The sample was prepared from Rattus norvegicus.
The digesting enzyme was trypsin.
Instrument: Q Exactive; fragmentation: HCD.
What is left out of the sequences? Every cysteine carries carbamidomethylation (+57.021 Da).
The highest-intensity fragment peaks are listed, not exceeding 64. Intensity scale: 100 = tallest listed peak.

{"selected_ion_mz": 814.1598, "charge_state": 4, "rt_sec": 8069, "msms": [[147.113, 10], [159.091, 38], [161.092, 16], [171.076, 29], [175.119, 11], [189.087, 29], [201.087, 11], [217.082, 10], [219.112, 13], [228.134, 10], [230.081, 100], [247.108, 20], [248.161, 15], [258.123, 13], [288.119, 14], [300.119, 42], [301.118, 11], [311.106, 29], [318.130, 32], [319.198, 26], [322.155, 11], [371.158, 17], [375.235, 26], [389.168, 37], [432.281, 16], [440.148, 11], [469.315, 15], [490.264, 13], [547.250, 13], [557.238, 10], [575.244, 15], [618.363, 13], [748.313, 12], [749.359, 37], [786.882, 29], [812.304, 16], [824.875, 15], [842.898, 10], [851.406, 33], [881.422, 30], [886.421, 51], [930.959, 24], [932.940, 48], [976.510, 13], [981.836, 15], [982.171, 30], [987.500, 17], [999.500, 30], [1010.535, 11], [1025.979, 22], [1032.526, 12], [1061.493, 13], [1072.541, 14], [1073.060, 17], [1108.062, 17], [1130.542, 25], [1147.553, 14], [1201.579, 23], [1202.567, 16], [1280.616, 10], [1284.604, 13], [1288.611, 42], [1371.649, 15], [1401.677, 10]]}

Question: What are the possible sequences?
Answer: {"YM[+15.9949]ESDGIKVAGLLVLNYSHDYNHWLATK": "very strong, 99%"}

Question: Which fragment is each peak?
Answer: 147.11: y1, 159.09: imm(W), 228.13: internal VAG, 247.11: b2-CH4SO, 248.16: y2, 311.11: b2, 319.20: y3, 432.28: y4, 440.15: b3, 490.26: internal VLNY, 547.25: b10-NH3 2+, 618.36: y5, 748.31: b7-CH4SO, 812.30: b7, 824.88: y13 2+, 881.42: y14 2+, 930.96: y15 2+, 981.84: y26 3+, 982.17: y26 3+ iso1, 987.50: y16 2+, 1032.53: y8, 1072.54: y18 2+, 1108.06: y19 2+, 1147.55: y9, 1280.62: b12, 1284.60: y10, 1371.65: y11

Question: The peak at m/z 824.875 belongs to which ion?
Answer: The signal at m/z 824.875 corresponds to y13 2+, namely the last 13 residues (NYSHDYNHWLATK), charge 2+.

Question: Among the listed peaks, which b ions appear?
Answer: b2, b3, b7 and b12.